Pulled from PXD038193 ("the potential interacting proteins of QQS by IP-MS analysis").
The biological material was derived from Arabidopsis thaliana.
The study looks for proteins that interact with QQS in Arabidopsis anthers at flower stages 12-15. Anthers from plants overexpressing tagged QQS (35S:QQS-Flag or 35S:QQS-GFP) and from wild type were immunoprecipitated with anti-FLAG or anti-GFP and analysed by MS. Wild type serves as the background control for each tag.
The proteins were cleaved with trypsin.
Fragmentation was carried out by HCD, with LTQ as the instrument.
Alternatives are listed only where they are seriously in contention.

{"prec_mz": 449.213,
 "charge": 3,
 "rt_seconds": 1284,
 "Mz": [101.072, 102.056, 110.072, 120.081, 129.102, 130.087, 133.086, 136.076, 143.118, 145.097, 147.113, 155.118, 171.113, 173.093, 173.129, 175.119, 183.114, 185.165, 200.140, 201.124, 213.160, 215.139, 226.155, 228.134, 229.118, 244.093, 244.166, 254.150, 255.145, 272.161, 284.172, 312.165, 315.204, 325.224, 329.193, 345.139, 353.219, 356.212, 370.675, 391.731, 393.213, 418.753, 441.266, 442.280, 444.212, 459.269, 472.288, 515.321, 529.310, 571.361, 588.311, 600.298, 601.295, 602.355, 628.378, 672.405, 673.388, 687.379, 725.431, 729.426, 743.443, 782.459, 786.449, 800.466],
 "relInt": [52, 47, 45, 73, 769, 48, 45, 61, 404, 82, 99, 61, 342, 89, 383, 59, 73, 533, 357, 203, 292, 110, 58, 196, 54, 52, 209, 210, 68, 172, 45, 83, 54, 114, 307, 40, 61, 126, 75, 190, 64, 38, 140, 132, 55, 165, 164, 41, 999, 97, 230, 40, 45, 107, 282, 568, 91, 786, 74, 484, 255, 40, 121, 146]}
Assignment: LETANTDWMHK
Confidence: probable
Precursor neutral mass: 1344.617 Da | Order taken from the database: L1-D7, W8-M9
Peak assignments:
m/z 147.113: y1
m/z 284.172: y2
m/z 601.295: y4
m/z 129.102: y1-H2O
m/z 130.087: y1-NH3
m/z 215.139: a2
m/z 102.056: immonium E
m/z 110.072: immonium H